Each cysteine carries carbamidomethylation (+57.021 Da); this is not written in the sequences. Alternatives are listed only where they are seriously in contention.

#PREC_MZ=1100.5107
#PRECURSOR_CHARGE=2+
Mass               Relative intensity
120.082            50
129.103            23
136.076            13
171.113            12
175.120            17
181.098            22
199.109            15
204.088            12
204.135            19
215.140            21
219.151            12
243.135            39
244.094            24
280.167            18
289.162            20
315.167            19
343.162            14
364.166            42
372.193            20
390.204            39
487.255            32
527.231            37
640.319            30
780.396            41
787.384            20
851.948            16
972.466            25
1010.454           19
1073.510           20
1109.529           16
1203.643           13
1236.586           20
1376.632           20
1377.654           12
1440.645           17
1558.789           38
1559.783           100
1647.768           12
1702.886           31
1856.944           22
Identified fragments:
ion	m/z
y_2	204.14
y_3	364.17
y_4	527.23
y_5	640.32
y_6	787.38
y_8	972.47
y_9	1073.51
y_10	1236.59
y_12	1440.65
b_2	243.14
b_3	390.20
y_1-H2O	129.10
y_12-CH4SO	1376.63
b_3-H2O	372.19
a_2	215.14
VA internal	171.11
imm F	120.08
imm Y	136.08
Leading candidate: ELFVAAEGM(+15.99)YTGQFLYCGK (very strong)
PTMs: oxidation on M9
Precursor mass error: +2.4 ppm
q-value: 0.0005

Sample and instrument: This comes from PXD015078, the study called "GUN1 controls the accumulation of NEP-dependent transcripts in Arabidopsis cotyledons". The sample material stems from Arabidopsis thaliana. Experimental condition: strain: Col-0; genotype: wild type; material: seedlings (cotyledons); treatment: none (no lincomycin); time: 6 days after sowing; extract: soluble protein fraction. Cleavage enzyme: trypsin. For these measurements the instrument was Q Exactive.